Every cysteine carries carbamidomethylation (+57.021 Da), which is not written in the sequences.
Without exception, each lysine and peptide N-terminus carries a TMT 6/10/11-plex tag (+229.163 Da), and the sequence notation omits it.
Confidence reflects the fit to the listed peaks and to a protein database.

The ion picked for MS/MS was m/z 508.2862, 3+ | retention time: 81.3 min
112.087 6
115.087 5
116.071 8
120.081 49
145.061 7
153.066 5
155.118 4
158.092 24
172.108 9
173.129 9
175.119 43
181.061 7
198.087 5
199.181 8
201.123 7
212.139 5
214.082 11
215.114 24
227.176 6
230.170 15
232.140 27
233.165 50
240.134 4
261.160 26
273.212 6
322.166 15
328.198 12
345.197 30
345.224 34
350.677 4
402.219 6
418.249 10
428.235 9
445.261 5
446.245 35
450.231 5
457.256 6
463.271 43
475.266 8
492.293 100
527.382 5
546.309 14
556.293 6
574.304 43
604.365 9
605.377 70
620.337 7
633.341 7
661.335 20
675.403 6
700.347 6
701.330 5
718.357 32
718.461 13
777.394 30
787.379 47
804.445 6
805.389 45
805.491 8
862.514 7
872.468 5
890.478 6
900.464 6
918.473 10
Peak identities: y1 175.119; y2 232.140; y3 345.224; y4 492.293; y5 605.377; y6 718.461; y7 805.491; y8 862.514; b1 345.197; b2 446.245; b3 574.304; b4 661.335; b5 718.357; b6 805.389; b7 918.473; y1-NH3 158.092; y2-NH3 215.114; y3-NH3 328.198; y4-NH3 475.266; b2-H2O 428.235; b3-H2O 556.293; b5-H2O 700.347; b5-NH3 701.330; b6-H2O 787.379; b7-H2O 900.464; a2 418.249; a3 546.309; a4 633.341; a6 777.394; a7 890.478; int(SG) 145.061; int(SL-CO) 173.129; int(LL-CO) 199.181; int(SL) 201.123; int(LL) 227.176; int(LF-CO) 233.165; int(LF) 261.160; imm. R-NH3 112.087; imm. F 120.081; whole tag 230.170
Best hit: DTQSGSLLFIGR 99%
Elemental formula: C64[13C]4H112N17[15N]O21
Monoisotopic mass: 1521.8354 Da
Explained intensity: 83%
Protein match: Serpin H1 (SERPINH1, P50454)
Species: Homo sapiens
Measured neutral mass: 1521.837 Da

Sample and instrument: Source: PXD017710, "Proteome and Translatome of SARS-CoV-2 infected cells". Taxonomy: Homo sapiens. Conditions of this sample: run type: fraction series; material: cells; fraction: 5. Digestion was done with trypsin. Instrument: Q Exactive HF, HCD.